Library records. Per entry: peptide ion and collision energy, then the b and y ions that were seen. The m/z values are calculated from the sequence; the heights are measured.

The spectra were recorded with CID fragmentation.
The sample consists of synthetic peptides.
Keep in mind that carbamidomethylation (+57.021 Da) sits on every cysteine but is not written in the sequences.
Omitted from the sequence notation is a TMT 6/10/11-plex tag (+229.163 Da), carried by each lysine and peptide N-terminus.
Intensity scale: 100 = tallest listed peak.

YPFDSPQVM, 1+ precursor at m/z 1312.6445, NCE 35
peak 393.234 / 7 "b1"
peak 474.238 / 3 "y4"
peak 490.286 / 2 "b2"
peak 561.270 / 1 "y5"
peak 637.355 / 5 "b3"
peak 752.382 / 100 "b4"
peak 839.414 / 32 "b5"
peak 920.418 / 30 "y8"
peak 936.466 / 4 "b6"
peak 1064.525 / 20 "b7"
peak 1163.593 / 45 "b8"

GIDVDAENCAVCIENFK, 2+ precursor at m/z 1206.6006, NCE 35
peak 376.276 / 10 "y1"
peak 400.276 / 8 "b2"
peak 515.303 / 71 "b3"
peak 523.344 / 12 "y2"
peak 614.371 / 15 "b4"
peak 637.387 / 27 "y3"
peak 729.398 / 100 "b5"
peak 766.430 / 23 "y4"
peak 800.435 / 14 "b6"
peak 879.514 / 13 "y5"
peak 929.478 / 26 "b7"
peak 1039.544 / 45 "y6"
peak 1043.521 / 16 "b8"
peak 1063.508 / 1 "y16^2+"
peak 1138.613 / 18 "y7"
peak 1274.588 / 19 "b10"
peak 1369.681 / 15 "y9"
peak 1373.657 / 36 "b11"
peak 1483.724 / 24 "y10"
peak 1533.688 / 11 "b12"
peak 1612.766 / 11 "y11"
peak 1646.772 / 10 "b13"
peak 1683.803 / 62 "y12"
peak 1775.814 / 15 "b14"
peak 1798.830 / 15 "y13"
peak 1889.857 / 5 "b15"
peak 1897.899 / 22 "y14"

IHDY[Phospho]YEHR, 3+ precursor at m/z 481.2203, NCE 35
peak 156.593 / 2 "y2^2+"
peak 175.119 / 34 "y1"
peak 221.114 / 1 "y3^2+"
peak 240.660 / 25 "b2^2+"
peak 298.174 / 60 "b3^2+"
peak 302.646 / 7 "y4^2+"
peak 312.178 / 84 "y2"
peak 343.254 / 55 "b1"
peak 419.689 / 100 "b4^2+"
peak 424.160 / 42 "y5^2+"
peak 441.220 / 38 "y3"
peak 501.220 / 25 "b5^2+"
peak 550.203 / 11 "y7^2+"
peak 565.742 / 93 "b6^2+"
peak 595.340 / 36 "b3"
peak 604.284 / 60 "y4"
peak 634.271 / 54 "b7^2+"
peak 838.370 / 7 "b4"
peak 847.313 / 17 "y5"
peak 962.340 / 10 "y6"
peak 1001.433 / 5 "b5"
peak 1130.476 / 14 "b6"

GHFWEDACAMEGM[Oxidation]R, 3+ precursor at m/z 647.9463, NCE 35
peak 379.176 / 35 "y3"
peak 424.251 / 20 "b2"
peak 435.667 / 10 "y7^2+"
peak 443.724 / 45 "b5^2+"
peak 501.238 / 100 "b6^2+"
peak 508.218 / 30 "y4"
peak 528.699 / 5 "y9^2+"
peak 536.756 / 90 "b7^2+"
peak 571.319 / 60 "b3"
peak 593.220 / 15 "y10^2+"
peak 616.771 / 75 "b8^2+"
peak 639.259 / 70 "y5"
peak 652.290 / 15 "b9^2+"
peak 686.260 / 5 "y11^2+"
peak 710.296 / 45 "y6"
peak 717.810 / 10 "b10^2+"
peak 757.398 / 15 "b4"
peak 782.332 / 35 "b11^2+"
peak 810.842 / 25 "b12^2+"
peak 828.324 / 5 "y13^2+"
peak 870.327 / 40 "y7"
peak 884.360 / 35 "b13^2+"
peak 886.441 / 15 "b5"
peak 941.364 / 15 "y8"
peak 1001.468 / 5 "b6"
peak 1056.391 / 15 "y9"
peak 1072.505 / 10 "b7"
peak 1185.433 / 10 "y10"

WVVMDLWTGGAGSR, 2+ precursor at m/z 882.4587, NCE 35
peak 319.172 / 4 "y3"
peak 416.250 / 14 "b1"
peak 452.735 / 4 "y9^2+"
peak 504.252 / 4 "y6"
peak 515.318 / 11 "b2"
peak 605.300 / 11 "y7"
peak 614.386 / 14 "b3"
peak 625.303 / 7 "y12^2+"
peak 674.838 / 7 "y13^2+"
peak 745.427 / 7 "b4"
peak 791.379 / 18 "y8"
peak 860.454 / 100 "b5"
peak 904.464 / 57 "y9"
peak 973.538 / 18 "b6"
peak 1019.490 / 7 "y10"
peak 1150.531 / 14 "y11"
peak 1159.617 / 7 "b7"
peak 1249.599 / 21 "y12"
peak 1260.665 / 4 "b8"
peak 1348.668 / 11 "y13"
peak 1589.798 / 4 "b13"

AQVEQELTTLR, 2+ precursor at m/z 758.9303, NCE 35
peak 288.203 / 3 "y2"
peak 301.207 / 31 "b1"
peak 302.195 / 4 "y5^2+"
peak 389.251 / 4 "y3"
peak 429.266 / 50 "b2"
peak 490.298 / 10 "y4"
peak 528.334 / 31 "b3"
peak 544.801 / 1 "y9^2+"
peak 603.382 / 66 "y5"
peak 657.377 / 60 "b4"
peak 732.425 / 21 "y6"
peak 785.435 / 32 "b5"
peak 860.484 / 53 "y7"
peak 914.478 / 100 "b6"
peak 989.526 / 44 "y8"
peak 1027.562 / 34 "b7"
peak 1088.595 / 41 "y9"
peak 1128.610 / 18 "b8"
peak 1216.653 / 29 "y10"
peak 1229.657 / 4 "b9"
peak 1342.742 / 9 "b10"

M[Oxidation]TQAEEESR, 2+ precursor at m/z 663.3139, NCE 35
peak 262.151 / 100 "y2"
peak 520.236 / 50 "y4"
peak 806.392 / 50 "b5"
peak 1064.477 / 100 "b7"